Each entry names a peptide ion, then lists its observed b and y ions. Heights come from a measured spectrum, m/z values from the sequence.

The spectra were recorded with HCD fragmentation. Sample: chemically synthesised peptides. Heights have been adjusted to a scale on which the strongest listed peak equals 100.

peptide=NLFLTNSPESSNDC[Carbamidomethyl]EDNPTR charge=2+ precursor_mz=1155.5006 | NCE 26
175.119|9[y1]  228.134|26[b2]  373.219|41[y3]  375.203|100[b3]
487.262|29[y4]  488.287|35[b4]  589.334|29[b5]  602.289|9[y5]
703.377|15[b6]  731.332|6[y6]  760.800|12[y13^2]  790.409|59[b7]
804.316|12[y14^2]  891.362|18[y7]  911.861|18[y16^2]  968.403|41[y17^2]
1006.389|12[y8]  1016.505|6[b9]  1041.937|50[y18^2]  1120.432|18[y9]
1207.464|15[y10]  1294.496|29[y11]  1423.539|3[y12]  1520.592|100[y13]
1607.624|32[y14]  1721.667|15[y15]  1822.714|12[y16]  1823.739|9[b16]

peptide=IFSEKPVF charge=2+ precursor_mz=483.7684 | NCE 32
166.086|26[y1]  261.160|29[b2]  265.155|9[y2]  348.192|4[b3]
362.207|100[y3]  427.226|2[y7^2]  490.302|31[y4]  619.345|9[y5]
702.382|2[b6]  706.377|76[y6]  801.451|4[b7]  853.445|40[y7]

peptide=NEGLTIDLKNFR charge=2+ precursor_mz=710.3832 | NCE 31
244.093|70[b2]  301.114|77[b3]  414.198|11[b4]  436.230|15[y3]
503.788|12[y8^2]  515.246|10[b5]  564.325|16[y4]  588.840|38[y10^2]
653.362|12[y11^2]  677.409|39[y5]  792.436|58[y6]  905.520|43[y7]
1006.568|100[y8]  1119.652|15[y9]  1176.674|36[y10]

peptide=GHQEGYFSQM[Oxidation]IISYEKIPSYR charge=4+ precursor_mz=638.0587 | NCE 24
175.119|3[y1]  195.088|7[b2]  261.637|8[y4^2]  318.179|3[y5^2]
323.146|6[b3]  336.640|3[b6^2]  382.227|2[y6^2]  410.175|13[b7^2]
425.214|2[y3]  452.189|4[b4]  453.691|13[b8^2]  505.934|9[y12^3]
509.210|11[b5]  517.720|7[b9^2]  522.267|57[y4]  528.280|7[y8^2]
548.620|13[y13^3]  571.796|31[y9^2]  577.631|28[y14^3]  591.238|25[b10^2]
626.654|24[y15^3]  628.338|68[y10^2]  635.351|8[y5]  647.780|7[b11^2]
672.274|64[b6]  681.008|2[y16^3]  684.880|69[y11^2]  704.322|2[b12^2]
758.397|100[y12^2]  763.446|5[y6]  819.342|37[b7]  822.427|42[y13^2]
865.943|52[y14^2]  892.489|4[y7]  893.891|4[b15^2]  939.477|10[y15^2]
957.938|4[b16^2]  1014.480|2[b17^2]  1055.552|2[y8]  1142.584|4[y9]
1181.468|3[b10]

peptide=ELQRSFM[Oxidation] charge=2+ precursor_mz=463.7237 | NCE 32
166.053|100[y1]  243.134|7[b2]  313.122|17[y2]  527.294|6[b4]
556.255|40[y4]  614.326|7[b5]  684.313|63[y5]  761.394|8[b6]
797.397|5[y6]

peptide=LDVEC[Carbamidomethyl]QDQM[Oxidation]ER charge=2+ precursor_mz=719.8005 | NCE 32
175.119|21[y1]  229.118|100[b2]  304.162|16[y2]  328.187|28[b3]
451.197|20[y3]  457.229|11[b4]  491.689|22[y7^2]  556.211|4[y8^2]
579.255|35[y4]  605.745|3[y9^2]  617.260|2[b5]  694.282|50[y5]
822.341|46[y6]  860.345|2[b7]  982.372|84[y7]  1111.414|55[y8]
1210.483|14[y9]  1325.510|9[y10]

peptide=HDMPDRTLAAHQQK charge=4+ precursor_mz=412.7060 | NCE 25
147.113|15[y1]  253.093|46[b2]  270.648|38[y4^2]  351.537|46[y9^3]
376.661|8[b6^2]  384.134|15[b3]  403.230|15[y3]  415.865|23[b11^3]
422.230|31[y11^3]  427.185|15[b7^2]  458.551|38[b12^3]  465.910|31[y12^3]
483.727|38[b8^2]  501.237|31[b13^3]  504.253|31[y13^3]  519.245|69[b9^2]
540.289|23[y4]  554.764|100[b10^2]  596.213|15[b5]  623.293|23[b11^2]
632.841|77[y11^2]

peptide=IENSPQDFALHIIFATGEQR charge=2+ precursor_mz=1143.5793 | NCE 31
175.119|12[y1]  243.134|16[b2]  303.178|34[y2]  357.177|12[b3]
444.209|19[b4]  489.242|22[y4]  541.262|3[b5]  586.315|3[y10^2]
590.289|28[y5]  661.326|44[y6]  669.320|3[b6]  751.909|12[y13^2]
784.347|16[b7]  808.395|84[y7]  921.479|100[y8]  921.979|91[y16^2]
931.416|6[b8]  965.495|25[y17^2]  1002.453|12[b9]  1022.516|34[y18^2]
1034.563|62[y9]  1087.037|9[y19^2]  1115.537|9[b10]  1171.622|100[y10]
1252.596|34[b11]  1284.706|44[y11]  1355.743|44[y12]  1365.680|31[b12]
1478.764|19[b13]  1502.811|28[y13]  1617.838|12[y14]  1625.832|6[b14]
1696.869|3[b15]  1745.897|3[y15]  1842.950|16[y16]